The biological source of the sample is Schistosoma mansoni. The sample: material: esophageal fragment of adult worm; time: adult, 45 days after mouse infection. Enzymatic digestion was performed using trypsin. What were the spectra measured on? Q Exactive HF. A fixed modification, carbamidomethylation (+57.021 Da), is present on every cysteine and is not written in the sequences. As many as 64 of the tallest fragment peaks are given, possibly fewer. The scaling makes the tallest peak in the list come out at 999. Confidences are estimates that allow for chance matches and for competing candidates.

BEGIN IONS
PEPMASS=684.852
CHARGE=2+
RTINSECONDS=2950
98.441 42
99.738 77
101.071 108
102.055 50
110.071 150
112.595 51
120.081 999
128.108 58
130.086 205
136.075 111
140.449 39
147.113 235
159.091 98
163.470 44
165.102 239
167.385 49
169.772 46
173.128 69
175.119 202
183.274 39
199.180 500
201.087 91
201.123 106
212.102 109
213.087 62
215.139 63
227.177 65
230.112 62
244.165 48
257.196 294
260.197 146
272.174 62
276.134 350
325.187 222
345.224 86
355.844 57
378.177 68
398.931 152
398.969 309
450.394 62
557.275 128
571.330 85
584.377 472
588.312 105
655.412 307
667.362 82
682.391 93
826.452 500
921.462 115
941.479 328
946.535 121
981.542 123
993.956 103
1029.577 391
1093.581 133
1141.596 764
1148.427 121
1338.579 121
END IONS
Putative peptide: FQM[Oxidation]YQAPNILK
Assignment confidence: 99%
Modifications: oxidation on M3
Monoisotopic mass: 1367.6908 Da
Explained intensity: 38%
Observed mass: 1367.689 Da
Residues the ladder does not order: F1-Q2, Y4-Q5, P7-I9
Assigned peaks:
* 120.08 = imm(F)
* 584.38 = y5
* 1029.58 = y9-CH4SO
* 276.13 = b2
* 655.41 = y6
* 147.11 = y1
* 325.19 = PNI internal
* 130.09 = y1-NH3
* 260.20 = y2
* 1093.58 = y9
* 946.54 = y8
* 136.08 = imm(Y)
* 101.07 = imm(Q)